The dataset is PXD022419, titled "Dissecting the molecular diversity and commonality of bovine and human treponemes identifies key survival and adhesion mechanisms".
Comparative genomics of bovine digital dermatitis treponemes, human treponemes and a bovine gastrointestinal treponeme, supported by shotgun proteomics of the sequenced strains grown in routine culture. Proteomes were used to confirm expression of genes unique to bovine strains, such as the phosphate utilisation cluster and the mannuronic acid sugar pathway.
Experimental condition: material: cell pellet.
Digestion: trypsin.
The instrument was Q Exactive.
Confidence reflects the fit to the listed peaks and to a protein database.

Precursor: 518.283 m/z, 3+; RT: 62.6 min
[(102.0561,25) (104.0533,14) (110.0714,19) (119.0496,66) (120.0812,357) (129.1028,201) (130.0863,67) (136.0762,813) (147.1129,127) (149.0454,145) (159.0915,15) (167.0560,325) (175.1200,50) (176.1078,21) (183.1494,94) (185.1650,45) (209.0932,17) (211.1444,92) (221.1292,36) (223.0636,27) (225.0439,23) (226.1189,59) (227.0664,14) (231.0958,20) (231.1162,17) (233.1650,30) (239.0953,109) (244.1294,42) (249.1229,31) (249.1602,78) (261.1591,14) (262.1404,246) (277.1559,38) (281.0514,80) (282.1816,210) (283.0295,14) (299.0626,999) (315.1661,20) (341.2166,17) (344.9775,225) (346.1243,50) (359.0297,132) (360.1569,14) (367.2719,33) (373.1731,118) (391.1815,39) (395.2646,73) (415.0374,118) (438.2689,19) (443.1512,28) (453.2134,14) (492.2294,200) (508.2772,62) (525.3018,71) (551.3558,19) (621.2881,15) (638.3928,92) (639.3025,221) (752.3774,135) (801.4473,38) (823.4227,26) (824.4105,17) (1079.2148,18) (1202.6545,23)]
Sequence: DKPLALYLFTEDK
How sure: very high
Lower-ranked matches: none found
Molecular formula: C73H113N15O22
Theoretical neutral mass: 1551.8185 Da
Bond coverage: 9 of 12
Order not fixed by the main ion series: D1-K2, P3-A5
Assigned peaks:
ion	m/z
y1	147.1129
y2	262.1404
y3	391.1815
y4	492.2294
y5	639.3025
y6	752.3774
b2	244.1294
b5	525.3018
b6	638.3928
b7	801.4473
y1-H2O	129.1028
y1-NH3	130.0863
y3-H2O	373.1731
y5-H2O	621.2881
b2-H2O	226.1189
b5-NH3	508.2772
internal-PL-CO	183.1494
internal-PL	211.1444
internal-FT-CO	221.1292
internal-TE	231.0958
internal-LF-CO	233.1650
internal-FT	249.1229
internal-LY-CO	249.1602
internal-LF	261.1591
internal-LY	277.1559
internal-PLA	282.1816
internal-TED	346.1243
internal-PLAL	395.2646
immonium E	102.0561
immonium F	120.0812
immonium Y	136.0762